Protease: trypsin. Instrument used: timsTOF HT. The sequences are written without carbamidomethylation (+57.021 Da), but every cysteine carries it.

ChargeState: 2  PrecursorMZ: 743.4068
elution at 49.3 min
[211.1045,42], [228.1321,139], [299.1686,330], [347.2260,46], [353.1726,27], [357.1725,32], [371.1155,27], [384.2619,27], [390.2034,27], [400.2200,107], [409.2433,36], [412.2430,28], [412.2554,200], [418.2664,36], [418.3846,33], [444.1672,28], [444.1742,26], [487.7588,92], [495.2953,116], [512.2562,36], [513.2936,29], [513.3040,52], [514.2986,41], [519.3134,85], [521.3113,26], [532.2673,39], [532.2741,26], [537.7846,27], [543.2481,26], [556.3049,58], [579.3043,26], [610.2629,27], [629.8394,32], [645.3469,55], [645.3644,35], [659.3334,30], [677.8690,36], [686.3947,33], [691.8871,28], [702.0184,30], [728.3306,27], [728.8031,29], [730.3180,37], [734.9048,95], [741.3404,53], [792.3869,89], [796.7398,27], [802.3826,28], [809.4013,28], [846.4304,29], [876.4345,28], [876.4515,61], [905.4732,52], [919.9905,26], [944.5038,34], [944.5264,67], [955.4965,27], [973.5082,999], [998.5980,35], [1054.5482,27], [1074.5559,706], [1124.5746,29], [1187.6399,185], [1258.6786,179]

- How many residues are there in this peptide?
  Residues: 14.

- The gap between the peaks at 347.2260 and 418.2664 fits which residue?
  The observed gap, 71.0404, agrees with the residue mass of alanine (A), 71.0371.

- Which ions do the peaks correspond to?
  973.5082: y9+, 1074.5559: y10+, 299.1686: b3+, 412.2554: b4+, 1187.6399: y11+, 1258.6786: y12+, 228.1321: b2+, 495.2953: b5-H2O+, 734.9048: precursor-NH3++, 519.3134: y5+, 876.4515: y8+, 513.3040: b5+, 347.2260: y3+, 211.1045: b2-NH3+, 418.2664: y4+, 677.8690: y13-NH3++, 686.3947: y13++, 629.8394: y12++, 955.4965: y9-H2O+, 537.7846: y10++, 384.2619: a4+

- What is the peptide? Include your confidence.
  NLAITPGNWTASIK [very high]

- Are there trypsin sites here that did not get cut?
  None were missed.

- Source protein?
  Uncharacterized protein (NEF87_000840, A0ABY6HME3), residues 99 to 112.